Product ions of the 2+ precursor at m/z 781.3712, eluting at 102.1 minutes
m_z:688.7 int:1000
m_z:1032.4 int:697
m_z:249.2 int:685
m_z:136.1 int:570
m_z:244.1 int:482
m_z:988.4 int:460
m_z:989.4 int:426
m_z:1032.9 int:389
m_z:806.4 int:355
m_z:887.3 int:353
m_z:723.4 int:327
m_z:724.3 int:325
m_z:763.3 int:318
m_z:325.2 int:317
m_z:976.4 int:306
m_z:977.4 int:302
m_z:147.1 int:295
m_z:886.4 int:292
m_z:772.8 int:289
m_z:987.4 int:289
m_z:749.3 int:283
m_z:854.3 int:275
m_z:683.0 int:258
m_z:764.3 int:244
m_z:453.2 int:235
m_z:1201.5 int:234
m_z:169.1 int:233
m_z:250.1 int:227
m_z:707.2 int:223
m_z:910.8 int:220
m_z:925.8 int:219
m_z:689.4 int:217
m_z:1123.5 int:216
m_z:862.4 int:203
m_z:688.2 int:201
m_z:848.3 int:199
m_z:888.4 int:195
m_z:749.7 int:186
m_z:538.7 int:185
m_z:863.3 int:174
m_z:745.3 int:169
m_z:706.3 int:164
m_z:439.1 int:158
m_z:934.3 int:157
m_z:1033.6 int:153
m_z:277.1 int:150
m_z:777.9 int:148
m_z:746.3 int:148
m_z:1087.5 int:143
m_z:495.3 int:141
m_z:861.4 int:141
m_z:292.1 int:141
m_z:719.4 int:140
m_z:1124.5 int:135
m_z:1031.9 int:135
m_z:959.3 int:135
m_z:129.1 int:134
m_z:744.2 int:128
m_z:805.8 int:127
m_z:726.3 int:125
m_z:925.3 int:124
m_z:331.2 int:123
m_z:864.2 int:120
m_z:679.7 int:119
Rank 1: YGAM(+15.99)FQEQLM(+15.99)ALK 90%
PTMs: oxidation on M4 and oxidation on M10
Formula: C69H108N16O21S2
Calculated mass: 1560.7316 Da
Error: -2.4 ppm
Matched intensity: 11%
Bond coverage: 7 of 12
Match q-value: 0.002
Taxon: Mus musculus
Observed mass: 1560.728 Da
Annotation:
y8: 976.4
y1: 147.1
y9: 1123.5
y7: 848.3
b4: 439.1
b3: 292.1
y6: 719.4
y9+i: 1124.5
y1-18: 129.1
y3: 331.2

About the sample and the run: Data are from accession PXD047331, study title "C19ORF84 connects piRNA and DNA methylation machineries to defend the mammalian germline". The sample under study is from Mus musculus. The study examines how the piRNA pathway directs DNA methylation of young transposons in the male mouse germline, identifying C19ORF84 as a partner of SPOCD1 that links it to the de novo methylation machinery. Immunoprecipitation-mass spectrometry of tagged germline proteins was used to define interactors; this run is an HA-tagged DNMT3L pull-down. The enzyme used for digestion was trypsin. The instrument was Orbitrap Fusion Lumos, and the fragmentation method was HCD. Low-resolution MS/MS; allow 0.5 m/z on fragment masses.